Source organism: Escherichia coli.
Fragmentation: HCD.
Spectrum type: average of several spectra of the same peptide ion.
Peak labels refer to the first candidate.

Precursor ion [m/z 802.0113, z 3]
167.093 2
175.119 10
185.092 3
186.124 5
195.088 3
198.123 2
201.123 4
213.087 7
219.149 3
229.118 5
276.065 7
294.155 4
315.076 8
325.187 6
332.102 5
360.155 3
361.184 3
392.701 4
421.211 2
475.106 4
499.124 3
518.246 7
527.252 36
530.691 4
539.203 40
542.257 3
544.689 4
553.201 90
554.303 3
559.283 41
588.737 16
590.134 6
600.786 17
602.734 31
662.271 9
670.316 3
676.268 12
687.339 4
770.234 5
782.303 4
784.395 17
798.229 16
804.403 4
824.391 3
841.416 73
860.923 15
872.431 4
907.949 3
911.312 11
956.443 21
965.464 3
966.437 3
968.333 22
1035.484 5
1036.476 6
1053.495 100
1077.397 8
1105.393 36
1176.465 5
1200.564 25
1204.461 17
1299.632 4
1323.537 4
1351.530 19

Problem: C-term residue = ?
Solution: Arginine, symbol R.

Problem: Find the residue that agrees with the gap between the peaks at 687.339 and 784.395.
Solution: The two peaks differ by 97.056; this matches proline (P), residue mass 97.053.

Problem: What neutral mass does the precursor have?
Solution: The m/z less the proton mass (1.00728), all multiplied by 3, is 2403.012 Da.

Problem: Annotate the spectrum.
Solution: y1 +R at 175.119, y3 +GE at 361.184, y5 +PT at 559.283, y6 +Q at 687.339, y7 +P at 784.395, y7^2+ at 392.701, y8 +G at 841.416, y8^2+ at 421.211, y9 +D at 956.443, y10 +P at 1053.495, y10^2+ at 527.252, y11 +F at 1200.564, y11^2+ at 600.786, y12 +V at 1299.632, y16^2+ at 872.431, y17^2+ +A at 907.949, y18^2+ +D at 965.464, b3 +C[Pyro-carbamidomethyl]GN at 315.076, b4 +C[Carbamidomethyl] at 475.106, b5 +D at 590.134, b7 +AH at 798.229, b8 +L at 911.312, b9 +G at 968.333, b10 +H at 1105.393, b10^2+ at 553.201, b11 +V at 1204.461, b11^2+ at 602.734, b12 +F at 1351.530, b12^2+ at 676.268, b14^2+ +PD at 782.303, y5-NH3 at 542.257, y6-NH3 at 670.316, y8-NH3 at 824.391, y10-H2O at 1035.484, y10-NH3 at 1036.476, y10-H2O^2+ at 518.246, b10-NH3^2+ at 544.689, a7 at 770.234, a10 at 1077.397, a11 at 1176.465, a12 at 1323.537, int(GH-CO) at 167.093, int(PD-CO) at 185.092, int(GH) at 195.088, int(PD) at 213.087, int(C[Carbamidomethyl]D) at 276.065, int(GHV) at 294.155, int(GNC[Carbamidomethyl]) at 332.102, int(FPD) at 360.155

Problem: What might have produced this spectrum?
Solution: C[Pyro-carbamidomethyl]GNC[Carbamidomethyl]DAHLGHVFPDGPQPTGER
Assignment confidence: 99%

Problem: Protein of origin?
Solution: Peptide methionine sulfoxide reductase MsrB (msrB, P0A746), residues 95 to 116.